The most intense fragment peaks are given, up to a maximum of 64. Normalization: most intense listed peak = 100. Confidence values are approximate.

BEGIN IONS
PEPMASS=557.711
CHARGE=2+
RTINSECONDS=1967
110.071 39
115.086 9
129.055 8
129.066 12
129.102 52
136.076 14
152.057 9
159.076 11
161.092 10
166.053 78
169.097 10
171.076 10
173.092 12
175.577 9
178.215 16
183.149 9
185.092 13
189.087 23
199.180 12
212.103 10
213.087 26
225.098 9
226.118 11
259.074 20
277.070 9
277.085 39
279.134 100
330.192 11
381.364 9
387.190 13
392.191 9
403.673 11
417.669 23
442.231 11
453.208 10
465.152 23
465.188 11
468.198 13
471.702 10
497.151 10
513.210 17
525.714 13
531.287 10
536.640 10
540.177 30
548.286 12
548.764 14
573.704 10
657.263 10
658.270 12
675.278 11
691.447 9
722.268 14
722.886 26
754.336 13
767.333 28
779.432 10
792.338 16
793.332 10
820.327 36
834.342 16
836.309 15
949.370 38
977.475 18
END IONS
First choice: DPYHSGYEM[Oxidation] (confidence 99%)
Molecular formula: C48H63N11O18S
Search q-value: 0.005
From protein: Serrate RNA effector molecule homolog (SRRT, Q9BXP5)
Position in protein: 90-98
Measured neutral mass: 1113.407 Da
Order not shown by the fragments: D1-P2, Y3-H4, S5-G6
Peaks accounted for: imm H 110.071 | imm Y 136.076 | y(1) 166.053 | a(2) 185.092 | b(2) 213.087 | y(2)-H2O 277.085 | b(4) 513.210 | p-CH4SO++ 525.714 | b(6) 657.263 | y(6)-CH4SO 675.278 | b(7) 820.327 | b(8) 949.370

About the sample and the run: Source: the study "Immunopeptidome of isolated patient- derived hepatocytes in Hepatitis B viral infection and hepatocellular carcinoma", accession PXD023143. Origin (species): Homo sapiens. Recorded for this sample: extract: HLA-I bound peptides (immunoprecipitation). Proteolytic digestion was not part of the sample preparation. For these measurements the instrument was Orbitrap Fusion Lumos and fragmentation was done by HCD.